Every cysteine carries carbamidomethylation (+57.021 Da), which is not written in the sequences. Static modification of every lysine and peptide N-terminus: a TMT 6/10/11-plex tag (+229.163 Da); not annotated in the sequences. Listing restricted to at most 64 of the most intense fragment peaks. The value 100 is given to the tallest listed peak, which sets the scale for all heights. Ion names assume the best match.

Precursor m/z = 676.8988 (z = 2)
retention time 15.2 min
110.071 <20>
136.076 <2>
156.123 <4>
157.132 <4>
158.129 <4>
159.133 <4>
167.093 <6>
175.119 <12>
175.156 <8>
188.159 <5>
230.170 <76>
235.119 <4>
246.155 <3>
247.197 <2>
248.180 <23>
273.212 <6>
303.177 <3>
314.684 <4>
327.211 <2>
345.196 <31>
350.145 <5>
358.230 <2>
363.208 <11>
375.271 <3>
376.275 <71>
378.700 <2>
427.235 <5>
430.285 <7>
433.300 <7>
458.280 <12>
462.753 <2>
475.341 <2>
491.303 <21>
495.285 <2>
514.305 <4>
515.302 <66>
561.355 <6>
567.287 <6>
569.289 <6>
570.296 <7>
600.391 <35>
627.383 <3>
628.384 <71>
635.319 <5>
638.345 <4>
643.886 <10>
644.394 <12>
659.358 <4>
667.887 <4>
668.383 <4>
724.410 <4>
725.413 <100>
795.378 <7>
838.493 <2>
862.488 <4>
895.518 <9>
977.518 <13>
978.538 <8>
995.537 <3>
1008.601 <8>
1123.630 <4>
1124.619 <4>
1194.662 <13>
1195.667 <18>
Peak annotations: y4 at 725.413 | whole tag at 230.170 | y1 at 376.275 | b4 at 628.384 | b3 at 515.302 | a4 at 600.391 | b1 at 345.196 | y2 at 491.303 | immonium H at 110.071 | b7 at 977.518 | b2 at 458.280 | y4++ at 363.208 | y6 at 895.518 | y7 at 1008.601 | a2 at 430.285 | int PHD at 350.145 | int PH at 235.119 | parent-NH3++ at 668.383 | parent-H2O++ at 667.887 | b6 at 862.488 | y5 at 838.493
Matches:
- DLGIPHDK, 0.99
Elemental formula: C55[13C]8H103N13[15N]2O17; Explained intensity: 70%; Bond coverage: 6 of 7; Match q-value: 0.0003; Protein: Acetyl-CoA C-acyltransferase (D0Y83_11465, A0A222EVD0); Protein's organism: Qipengyuania flava; Order not shown by the fragments: P5-H6

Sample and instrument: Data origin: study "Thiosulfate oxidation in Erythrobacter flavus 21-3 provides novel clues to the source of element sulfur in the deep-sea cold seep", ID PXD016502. Sample from Qipengyuania flava. The sample: strain: 21-3; genome: CP032228; material: cells; genotype: wild type; medium: 2216E marine broth in artificial seawater. Proteins were proteolysed with trypsin. Instrument: Q Exactive Plus; fragmentation: HCD.